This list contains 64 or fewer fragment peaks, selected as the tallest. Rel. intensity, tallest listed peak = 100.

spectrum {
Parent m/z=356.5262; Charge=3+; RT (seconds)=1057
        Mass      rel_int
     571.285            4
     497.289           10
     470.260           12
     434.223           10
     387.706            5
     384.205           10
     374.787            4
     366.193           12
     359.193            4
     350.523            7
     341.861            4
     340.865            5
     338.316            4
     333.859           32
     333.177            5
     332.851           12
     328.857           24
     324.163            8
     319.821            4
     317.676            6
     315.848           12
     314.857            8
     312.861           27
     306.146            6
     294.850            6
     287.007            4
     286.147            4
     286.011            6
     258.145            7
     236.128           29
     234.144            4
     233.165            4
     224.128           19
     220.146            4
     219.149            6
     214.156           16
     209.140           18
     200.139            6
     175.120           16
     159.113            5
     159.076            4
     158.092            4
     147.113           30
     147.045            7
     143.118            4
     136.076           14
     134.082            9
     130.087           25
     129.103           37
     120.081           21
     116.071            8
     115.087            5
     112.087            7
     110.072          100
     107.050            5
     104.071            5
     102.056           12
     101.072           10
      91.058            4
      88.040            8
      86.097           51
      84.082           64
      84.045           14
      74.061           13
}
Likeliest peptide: HVFIHTGEK
Estimated confidence: 0.80
Other candidates: HFLVHTGEK (prob. 0.15)
Assignments for the first candidate: 74.06 -> y1++, 84.05 -> imm E-H2O, 84.08 -> imm K-NH3, 86.10 -> imm L/I, 102.06 -> imm E, 110.07 -> imm H, 120.08 -> imm F, 129.10 -> y1-H2O+, 130.09 -> y1-NH3+, 147.11 -> y1+, 159.08 -> internal TG, 209.14 -> a2+, 258.15 -> y2-H2O+, 286.15 -> y5++, 317.68 -> b5++, 333.18 -> y3+, 350.52 -> prec-H2O+++, 359.19 -> b6-H2O++, 366.19 -> b3-H2O+, 384.21 -> b3+, 387.71 -> b7-H2O++, 434.22 -> y4+, 497.29 -> b4+, 571.29 -> y5+

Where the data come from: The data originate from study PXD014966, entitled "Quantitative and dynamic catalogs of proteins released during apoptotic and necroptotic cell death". Organism of origin: Homo sapiens. Experimental condition: time: 3 h; method: label-free. The peptides result from digestion with trypsin. Fragmentation mode: HCD.